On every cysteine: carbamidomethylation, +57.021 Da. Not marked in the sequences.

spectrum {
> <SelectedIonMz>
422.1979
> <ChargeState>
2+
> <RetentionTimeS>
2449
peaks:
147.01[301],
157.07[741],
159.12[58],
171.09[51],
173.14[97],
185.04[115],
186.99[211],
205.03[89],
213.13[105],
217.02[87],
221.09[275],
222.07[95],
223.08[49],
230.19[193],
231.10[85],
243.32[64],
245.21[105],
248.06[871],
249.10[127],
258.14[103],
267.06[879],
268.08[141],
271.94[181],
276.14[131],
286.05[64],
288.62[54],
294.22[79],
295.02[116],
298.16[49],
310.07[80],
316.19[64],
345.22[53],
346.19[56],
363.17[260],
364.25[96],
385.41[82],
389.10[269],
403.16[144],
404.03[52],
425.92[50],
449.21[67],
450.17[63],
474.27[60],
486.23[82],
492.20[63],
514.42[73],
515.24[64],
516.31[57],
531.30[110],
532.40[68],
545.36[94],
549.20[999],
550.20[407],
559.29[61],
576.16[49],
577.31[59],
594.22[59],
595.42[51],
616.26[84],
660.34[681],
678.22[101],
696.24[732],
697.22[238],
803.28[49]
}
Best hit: FFGEDTK (prob. 0.99)
Mods: none; Formula: C39H54N8O13; Share of listed intensity explained: 43%; Bond coverage: 6 of 6; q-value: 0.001; From protein: Phenylalanine--tRNA ligase alpha subunit (pheS, D6GSI9); Location: 236-242; Residues whose order the peaks leave open: none
Fragment assignments: y(1) at 147.01 | y(2) at 248.06 | y(3) at 363.17 | y(4) at 492.20 | y(5) at 549.20 | y(6) at 696.24 | b(2) at 295.02 | y(3)-NH3 at 346.19 | y(6)-H2O at 678.22 | a(2) at 267.06 | y(5) iso1 at 550.20

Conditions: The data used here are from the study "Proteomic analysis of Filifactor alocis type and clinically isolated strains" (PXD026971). Organism(s): Filifactor alocis. Sample conditions: material: cells; medium: fastidious anaerobe agar; time: 3 days; extract: tryptic digest (PreOmics iST). Protease for the digest: trypsin. The peptide ions were fragmented by HCD; the mass spectrometer was Orbitrap Fusion. Fragment tolerance: 0.5 m/z.